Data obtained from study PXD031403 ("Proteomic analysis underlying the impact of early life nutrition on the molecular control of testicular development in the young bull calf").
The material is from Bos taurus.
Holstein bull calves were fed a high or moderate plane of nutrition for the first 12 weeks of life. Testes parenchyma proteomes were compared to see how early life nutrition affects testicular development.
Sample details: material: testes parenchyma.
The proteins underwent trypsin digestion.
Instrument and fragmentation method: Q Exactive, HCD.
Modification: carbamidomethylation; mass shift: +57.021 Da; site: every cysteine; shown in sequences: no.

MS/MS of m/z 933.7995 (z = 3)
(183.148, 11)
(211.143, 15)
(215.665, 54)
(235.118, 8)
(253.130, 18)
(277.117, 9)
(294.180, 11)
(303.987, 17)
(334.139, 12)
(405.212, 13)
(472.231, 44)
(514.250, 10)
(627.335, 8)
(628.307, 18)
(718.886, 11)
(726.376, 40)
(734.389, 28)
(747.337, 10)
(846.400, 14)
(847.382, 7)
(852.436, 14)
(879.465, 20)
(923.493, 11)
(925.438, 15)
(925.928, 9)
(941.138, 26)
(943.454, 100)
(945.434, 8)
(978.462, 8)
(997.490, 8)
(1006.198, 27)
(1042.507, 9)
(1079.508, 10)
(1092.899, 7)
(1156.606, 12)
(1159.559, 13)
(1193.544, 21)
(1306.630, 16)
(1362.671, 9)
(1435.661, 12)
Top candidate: EAEALLQSM[+15.9949]GLTAESPIVPPPM[+15.9949]SPSSK
Conf.: fairly high
Runners-up: none in contention
Chemical formula: C120H199N29O43S2
Calculated mass: 2798.3718 Da
Precursor error: +1.7 ppm
Explained intensity: 29%
Cleavages seen: 5 of 26
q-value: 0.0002
Taxon: Bos taurus
Precursor neutral mass: 2798.377 Da
Marked peaks:
(183.148, 11) = unknown
(211.143, 15) = unknown
(215.665, 54) = unknown
(235.118, 8) = unknown
(253.130, 18) = unknown
(277.117, 9) = unknown
(294.180, 11) = unknown
(303.987, 17) = unknown
(334.139, 12) = unknown
(405.212, 13) = unknown
(472.231, 44) = y9^2
(514.250, 10) = b5
(627.335, 8) = b6
(628.307, 18) = unknown
(718.886, 11) = unknown
(726.376, 40) = unknown
(734.389, 28) = unknown
(747.337, 10) = unknown
(846.400, 14) = y8
(847.382, 7) = unknown
(852.436, 14) = unknown
(879.465, 20) = unknown
(923.493, 11) = unknown
(925.438, 15) = y9-H2O
(925.928, 9) = unknown
(941.138, 26) = unknown
(943.454, 100) = y9
(945.434, 8) = unknown
(978.462, 8) = unknown
(997.490, 8) = unknown
(1006.198, 27) = unknown
(1042.507, 9) = unknown
(1079.508, 10) = unknown
(1092.899, 7) = unknown
(1156.606, 12) = unknown
(1159.559, 13) = b11
(1193.544, 21) = unknown
(1306.630, 16) = unknown
(1362.671, 9) = unknown
(1435.661, 12) = unknown
Likely also present: FEGVELNTDEPPM[+15.9949]VFK, charge 2, m/z 934.44; its peaks: b2 277.117, y2 294.180, b3 334.139, y6 734.389, y8 978.462, y9 1079.508, y10 1193.544, y11 1306.630